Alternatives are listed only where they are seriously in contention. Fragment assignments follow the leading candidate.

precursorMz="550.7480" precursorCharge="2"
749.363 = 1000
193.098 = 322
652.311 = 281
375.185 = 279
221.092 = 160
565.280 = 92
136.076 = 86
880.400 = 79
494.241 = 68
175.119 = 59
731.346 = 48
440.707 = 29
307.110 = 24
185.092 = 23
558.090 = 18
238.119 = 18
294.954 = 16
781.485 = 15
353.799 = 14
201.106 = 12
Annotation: 175.119 (y1 +R); 494.241 (y4 +SMT); 565.280 (y5 +A); 652.311 (y6 +S); 749.363 (y7 +P); 375.185 (y7 2+); 880.400 (y8 +M); 440.707 (y8 2+); 221.092 (b2 +GY); 731.346 (y7-H2O); 193.098 (a2); 185.092 (int. PS); 136.076 (Imm-Y)
First choice: GYMPSASMTR
P(correct): 0.99
Modifications: none; Theoretical neutral mass: 1099.4791 Da; Precursor error: +2.2 ppm; Share of listed intensity explained: 96%; Cleavages seen: 6 of 9; Order not shown by the fragments: G1-Y2, S7-T9

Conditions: Origin (species): Homo sapiens. The spectra were recorded with HCD fragmentation.